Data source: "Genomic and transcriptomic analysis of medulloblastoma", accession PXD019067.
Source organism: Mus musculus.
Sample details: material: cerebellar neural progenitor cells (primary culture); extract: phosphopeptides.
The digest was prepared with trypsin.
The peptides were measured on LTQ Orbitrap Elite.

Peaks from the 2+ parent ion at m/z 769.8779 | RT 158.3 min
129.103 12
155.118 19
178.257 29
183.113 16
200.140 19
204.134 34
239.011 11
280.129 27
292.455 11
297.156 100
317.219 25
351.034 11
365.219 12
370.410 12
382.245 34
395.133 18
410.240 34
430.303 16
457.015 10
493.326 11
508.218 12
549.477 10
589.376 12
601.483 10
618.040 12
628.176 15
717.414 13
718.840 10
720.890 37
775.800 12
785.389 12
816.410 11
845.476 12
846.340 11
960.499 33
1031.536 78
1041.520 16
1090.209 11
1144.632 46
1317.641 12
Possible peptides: {"S(+79.97)LNIADQEGTLLGK": "almost certain"}
Modified residues: phosphorylation on S1 | Calculated monoisotopic mass: 1537.7389 Da | Error: +1.5 ppm | Matched intensity: 58% | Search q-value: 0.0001 | From protein: SURP and G-patch domain-containing protein 2 (Sugp2, Q8CH09) | Position in protein: 206-219 | Organism: Mus musculus | Measured neutral mass: 1537.741 Da | Residues whose order the peaks leave open: S1-N3, E8-T10, G13-K14
Identified fragments:
y2	204.134
y3	317.219
y4	430.303
y7	717.414
y8	845.476
y9	960.499
y10	1031.536
y11	1144.632
b3	395.133
b4	508.218
y1-H2O	129.103
b2-H3PO4	183.113
b3-H3PO4	297.156
b4-H3PO4	410.240
precursor-H3PO4++	720.890